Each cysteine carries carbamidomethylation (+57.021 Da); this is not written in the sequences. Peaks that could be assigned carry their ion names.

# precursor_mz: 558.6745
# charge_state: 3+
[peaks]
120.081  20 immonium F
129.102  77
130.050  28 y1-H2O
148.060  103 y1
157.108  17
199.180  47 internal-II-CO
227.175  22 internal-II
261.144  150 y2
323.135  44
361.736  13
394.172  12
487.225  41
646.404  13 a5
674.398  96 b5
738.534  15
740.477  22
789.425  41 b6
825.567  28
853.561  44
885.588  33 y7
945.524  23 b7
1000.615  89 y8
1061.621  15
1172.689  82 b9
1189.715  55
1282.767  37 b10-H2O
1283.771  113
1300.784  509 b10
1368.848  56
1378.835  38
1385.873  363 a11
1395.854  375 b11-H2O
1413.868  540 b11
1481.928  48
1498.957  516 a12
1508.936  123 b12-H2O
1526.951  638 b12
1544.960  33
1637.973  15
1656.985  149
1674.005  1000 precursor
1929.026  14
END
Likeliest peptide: RKFIEDRVKKIIE (prob. 99%)
Chemical formula: C76H132N22O20 | Calculated mass: 1672.9988 Da | Precursor error: +1.7 ppm | Matched intensity: 85% | Backbone bonds with an ion: 7 of 12 | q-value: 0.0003 | Order not shown by the fragments: R1-E5, V8-K9

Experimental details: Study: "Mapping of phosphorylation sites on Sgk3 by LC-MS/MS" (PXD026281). The sample derives from Homo sapiens. Experimental condition: strain: HEK 293T cells (expression host); material: purified recombinant Sgk3 protein; extract: GluC digest. Digested with Glu-C. Mass spectrometer used: Q Exactive. Processing: isotope clusters collapsed and converted to charge 1; other peaks left as measured.